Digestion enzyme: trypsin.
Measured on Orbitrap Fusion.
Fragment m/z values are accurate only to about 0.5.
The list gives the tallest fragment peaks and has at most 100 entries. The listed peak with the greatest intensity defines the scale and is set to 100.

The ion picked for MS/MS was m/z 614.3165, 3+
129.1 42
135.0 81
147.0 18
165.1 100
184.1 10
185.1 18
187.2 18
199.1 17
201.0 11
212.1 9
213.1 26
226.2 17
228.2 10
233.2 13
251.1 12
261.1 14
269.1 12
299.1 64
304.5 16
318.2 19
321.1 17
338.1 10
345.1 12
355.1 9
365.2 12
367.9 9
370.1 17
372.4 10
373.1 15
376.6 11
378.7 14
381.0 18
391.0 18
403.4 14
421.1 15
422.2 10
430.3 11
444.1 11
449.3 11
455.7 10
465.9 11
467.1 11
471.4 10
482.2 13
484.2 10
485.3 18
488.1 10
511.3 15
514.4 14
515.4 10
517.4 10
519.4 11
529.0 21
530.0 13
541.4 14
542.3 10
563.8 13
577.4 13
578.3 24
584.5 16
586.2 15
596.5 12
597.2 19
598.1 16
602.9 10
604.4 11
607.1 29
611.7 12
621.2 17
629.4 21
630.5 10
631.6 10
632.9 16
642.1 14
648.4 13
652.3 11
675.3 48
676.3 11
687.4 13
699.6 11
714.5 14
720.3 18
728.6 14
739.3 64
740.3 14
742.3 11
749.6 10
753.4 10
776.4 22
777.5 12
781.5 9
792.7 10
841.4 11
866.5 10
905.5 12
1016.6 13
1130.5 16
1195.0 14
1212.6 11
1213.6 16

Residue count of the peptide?
A total of 17 residues.

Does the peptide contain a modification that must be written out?
Yes, the peptide bears carbamidomethylation on C14 and oxidation on M16.

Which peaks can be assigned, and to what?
{"147.0": "y_1+ +K", "381.0": "y_3+ +SM(ox)", "642.1": "y_5+ +TC(cam)", "739.3": "y_6+ +P", "1212.6": "y_11+", "213.1": "b_2+ +VI", "629.4": "b_6+", "129.1": "y_1-H2O+", "185.1": "a_2+", "630.5": "b_6+ iso1", "740.3": "y_6+ iso1"}

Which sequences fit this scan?
VILFGVPGAFTPTC(cam)SM(ox)K 99%